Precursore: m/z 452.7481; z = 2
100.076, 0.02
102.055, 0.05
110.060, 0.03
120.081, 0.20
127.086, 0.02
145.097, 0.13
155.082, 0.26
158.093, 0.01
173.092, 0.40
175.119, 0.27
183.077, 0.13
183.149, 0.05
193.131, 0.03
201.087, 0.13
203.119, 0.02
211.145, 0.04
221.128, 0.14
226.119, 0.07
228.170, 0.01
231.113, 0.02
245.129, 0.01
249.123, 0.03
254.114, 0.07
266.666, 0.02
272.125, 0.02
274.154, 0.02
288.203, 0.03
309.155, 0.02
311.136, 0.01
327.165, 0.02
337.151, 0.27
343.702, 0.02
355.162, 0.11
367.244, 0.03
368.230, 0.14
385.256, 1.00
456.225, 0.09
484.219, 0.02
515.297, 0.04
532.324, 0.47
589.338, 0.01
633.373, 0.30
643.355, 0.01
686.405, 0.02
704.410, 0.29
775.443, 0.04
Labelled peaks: 102.06 a1, 120.08 imm F, 158.09 y1-NH3, 173.09 a2, 175.12 y1, 183.08 b2-H2O, 183.15 internal-PI-CO, 201.09 b2, 211.15 internal-PI, 221.13 internal-TF-CO, 231.11 internal-TF-H2O, 245.13 internal-FP, 249.12 internal-TF, 254.11 b3-H2O, 266.67 y4²⁺, 272.13 b3, 288.20 y2, 343.70 y6-H2O²⁺, 355.16 b4-H2O, 367.24 y3-H2O, 368.23 y3-NH3, 385.26 y3, 515.30 y4-NH3, 532.32 y4, 633.37 y5, 686.41 y6-H2O, 704.41 y6, 775.44 y7
Peptide: EAATFPIR, firm, 99%
Elemental formula: C41H65N11O12
Mass error: +0.3 ppm
Matched intensity: 79%
Bond coverage: 7 of 7
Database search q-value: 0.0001
Taxon: Bacillus subtilis
Order not shown by the fragments: none

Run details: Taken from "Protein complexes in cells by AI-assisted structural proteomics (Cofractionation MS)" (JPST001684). Species of origin: Bacillus subtilis subsp. subtilis str. 168. Recorded for this sample: strain: 168. The enzyme used for digestion was trypsin. Instrument for these spectra: Q Exactive.